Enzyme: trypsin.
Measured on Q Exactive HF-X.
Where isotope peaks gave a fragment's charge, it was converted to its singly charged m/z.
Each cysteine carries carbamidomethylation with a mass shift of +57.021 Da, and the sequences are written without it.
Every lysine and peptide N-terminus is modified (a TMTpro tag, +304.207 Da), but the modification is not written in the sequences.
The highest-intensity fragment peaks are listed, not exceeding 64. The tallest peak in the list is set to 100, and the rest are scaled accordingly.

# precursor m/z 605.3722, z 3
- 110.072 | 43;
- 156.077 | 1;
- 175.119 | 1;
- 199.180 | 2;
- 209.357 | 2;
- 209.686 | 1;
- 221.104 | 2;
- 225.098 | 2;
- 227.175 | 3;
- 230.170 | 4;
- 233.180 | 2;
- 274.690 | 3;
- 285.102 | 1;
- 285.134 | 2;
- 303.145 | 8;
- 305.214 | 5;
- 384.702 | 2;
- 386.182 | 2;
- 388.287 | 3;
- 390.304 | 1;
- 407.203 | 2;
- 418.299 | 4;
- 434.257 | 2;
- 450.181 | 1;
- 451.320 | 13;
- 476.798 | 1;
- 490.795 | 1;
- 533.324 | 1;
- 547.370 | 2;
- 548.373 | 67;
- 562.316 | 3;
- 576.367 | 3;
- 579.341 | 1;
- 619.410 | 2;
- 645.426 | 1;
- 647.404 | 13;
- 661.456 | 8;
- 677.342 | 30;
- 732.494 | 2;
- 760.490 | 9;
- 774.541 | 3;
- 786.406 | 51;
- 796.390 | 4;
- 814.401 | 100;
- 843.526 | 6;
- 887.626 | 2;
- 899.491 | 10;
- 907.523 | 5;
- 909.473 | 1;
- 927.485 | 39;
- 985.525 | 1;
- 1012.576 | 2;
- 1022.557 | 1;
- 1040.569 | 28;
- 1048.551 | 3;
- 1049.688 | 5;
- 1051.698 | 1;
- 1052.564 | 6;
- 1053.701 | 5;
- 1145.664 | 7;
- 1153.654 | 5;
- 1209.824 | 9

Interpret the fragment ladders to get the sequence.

Precursor: m/z 605.3722; charge: 3+; neutral mass: 1813.095 Da.

The y-ion series, read from the C-terminus, with a start of 19.018 (water plus a proton):
y1 451.320: +432.302 = K(+304.21)
y2 548.373: +97.053 = P
y3 661.456: +113.083 = L/I
y4 774.541: +113.085 = L/I
y5 887.626: +113.085 = L/I
MH+ exceeds the last y ion by 926.48, corresponding to an unresolved gap

b series, read from the N-terminus, beginning at a proton (1.007):
b1 434.257: +433.250 = E with the terminal +304.21
b2 562.316: +128.059 = Q
b3 677.342: +115.026 = D
b4 814.401: +137.059 = H
b5 927.485: +113.084 = L/I
b6 1040.569: +113.084 = L/I
b7 1153.654: +113.085 = L/I
Beyond the last b ion, up to the whole peptide (MH+, less water): 642.44 = an unresolved gap

EQDHILIIPK is the matched peptide, and its calculated mass is 1813.096 Da. The ladders do not distinguish L from I.

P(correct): 0.99
Peak identities: 110.072 immonium H; 199.180 IL-CO internal; 227.175 IL internal; 274.690 y2^2; 305.214 tag ion; 434.257 b1; 451.320 y1; 548.373 y2; 562.316 b2; 661.456 y3; 677.342 b3; 774.541 y4; 786.406 a4; 796.390 b4-H2O; 814.401 b4; 887.626 y5; 899.491 a5; 909.473 b5-H2O; 927.485 b5; 1012.576 a6; 1022.557 b6-H2O; 1040.569 b6; 1153.654 b7